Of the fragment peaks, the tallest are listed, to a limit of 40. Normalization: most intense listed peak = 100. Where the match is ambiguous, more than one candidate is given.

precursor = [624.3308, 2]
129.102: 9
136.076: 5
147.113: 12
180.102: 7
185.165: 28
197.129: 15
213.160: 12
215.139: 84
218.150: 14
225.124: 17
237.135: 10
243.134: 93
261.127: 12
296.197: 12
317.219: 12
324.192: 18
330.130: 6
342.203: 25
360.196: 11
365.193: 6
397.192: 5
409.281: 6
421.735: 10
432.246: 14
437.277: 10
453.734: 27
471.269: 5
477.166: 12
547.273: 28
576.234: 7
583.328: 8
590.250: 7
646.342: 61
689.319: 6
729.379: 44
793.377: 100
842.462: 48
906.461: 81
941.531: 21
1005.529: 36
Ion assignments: 147.113 -> y1, 218.150 -> y2, 317.219 -> y3, 432.246 -> y4, 547.273 -> y5, 646.342 -> y6, 793.377 -> y7, 397.192 -> y7²⁺, 906.461 -> y8, 453.734 -> y8²⁺, 1005.529 -> y9, 243.134 -> b2, 342.203 -> b3, 129.102 -> y1-H2O, 729.379 -> y7-CH4SO, 365.193 -> y7-CH4SO²⁺, 842.462 -> y8-CH4SO, 421.735 -> y8-CH4SO²⁺, 941.531 -> y9-CH4SO, 225.124 -> b2-H2O, 324.192 -> b3-H2O, 437.277 -> b4-H2O, 215.139 -> a2, 185.165 -> internal-LV-CO, 213.160 -> internal-LV, 261.127 -> internal-IM(+15.99), 330.130 -> internal-VDD, 360.196 -> internal-VIM(+15.99), 477.166 -> internal-M(+15.99)VDD
Assignment: ELVIM(+15.99)VDDVAK
P(correct): 0.99
Modifications: oxidation on M5
Bonds covered: 9 of 10
Precursor neutral mass: 1246.647 Da
Order taken from the database: E1-L2

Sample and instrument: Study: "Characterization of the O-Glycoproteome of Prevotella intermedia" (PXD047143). Sample origin: Prevotella intermedia ATCC 25611 = DSM 20706. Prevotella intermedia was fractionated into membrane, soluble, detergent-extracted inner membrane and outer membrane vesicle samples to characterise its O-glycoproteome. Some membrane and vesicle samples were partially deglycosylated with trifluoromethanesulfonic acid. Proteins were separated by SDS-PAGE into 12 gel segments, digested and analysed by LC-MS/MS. Recorded for this sample: strain: ATCC 25611. The protease used was trypsin. Which instrument and fragmentation? Orbitrap Fusion Lumos and HCD.